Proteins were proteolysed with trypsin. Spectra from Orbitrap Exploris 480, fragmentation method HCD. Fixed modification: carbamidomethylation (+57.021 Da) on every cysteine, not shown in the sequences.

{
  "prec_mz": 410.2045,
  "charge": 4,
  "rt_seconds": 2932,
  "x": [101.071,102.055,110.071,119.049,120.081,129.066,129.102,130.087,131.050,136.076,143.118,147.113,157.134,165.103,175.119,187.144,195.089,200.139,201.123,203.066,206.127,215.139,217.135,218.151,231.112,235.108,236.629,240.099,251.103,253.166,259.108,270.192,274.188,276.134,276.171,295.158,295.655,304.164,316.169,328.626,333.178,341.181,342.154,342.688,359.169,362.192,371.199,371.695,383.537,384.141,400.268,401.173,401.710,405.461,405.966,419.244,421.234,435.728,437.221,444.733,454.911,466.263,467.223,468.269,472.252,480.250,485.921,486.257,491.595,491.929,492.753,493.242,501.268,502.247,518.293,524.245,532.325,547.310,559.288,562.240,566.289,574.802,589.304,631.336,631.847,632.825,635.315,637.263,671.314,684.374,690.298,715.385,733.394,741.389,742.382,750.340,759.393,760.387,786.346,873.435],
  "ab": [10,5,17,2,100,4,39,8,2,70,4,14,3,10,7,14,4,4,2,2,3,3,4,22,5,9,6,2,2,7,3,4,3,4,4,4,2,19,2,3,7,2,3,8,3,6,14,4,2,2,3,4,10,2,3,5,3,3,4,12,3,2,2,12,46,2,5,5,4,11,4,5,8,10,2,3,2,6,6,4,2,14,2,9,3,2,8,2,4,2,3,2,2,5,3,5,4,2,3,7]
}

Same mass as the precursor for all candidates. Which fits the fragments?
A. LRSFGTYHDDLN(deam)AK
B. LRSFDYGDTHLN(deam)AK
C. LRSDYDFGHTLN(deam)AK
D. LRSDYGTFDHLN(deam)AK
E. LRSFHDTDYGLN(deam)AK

Answer: C (LRSDYDFGHTLN(deam)AK). Ion types: b and y; matched: 4 for A, 6 for B, 15 for C, 8 for D and 4 for E.

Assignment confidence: 99%
Assignments: 110.071 -> imm H, 120.081 -> imm F, 129.102 -> y1-H2O, 130.087 -> y1-NH3, 136.076 -> imm Y, 147.113 -> y1, 187.144 -> int TL-CO, 195.089 -> int GH, 200.139 -> y2-H2O, 201.123 -> y2-NH3, 203.066 -> int SD, 215.139 -> int TL, 218.151 -> y2, 236.629 -> b4(2+), 253.166 -> b2-NH3, 270.192 -> b2, 333.178 -> y3, 342.154 -> int FGH, 342.688 -> y6(2+), 359.169 -> int RSD, 362.192 -> y7-H2O(2+), 371.199 -> y7(2+), 435.728 -> y8-H2O(2+), 444.733 -> y8(2+), 467.223 -> int HTLN(deam), 472.252 -> b4, 493.242 -> y9-H2O(2+), 502.247 -> y9(2+), 547.310 -> y5, 635.315 -> b5, 684.374 -> y6, 741.389 -> y7, 750.340 -> b6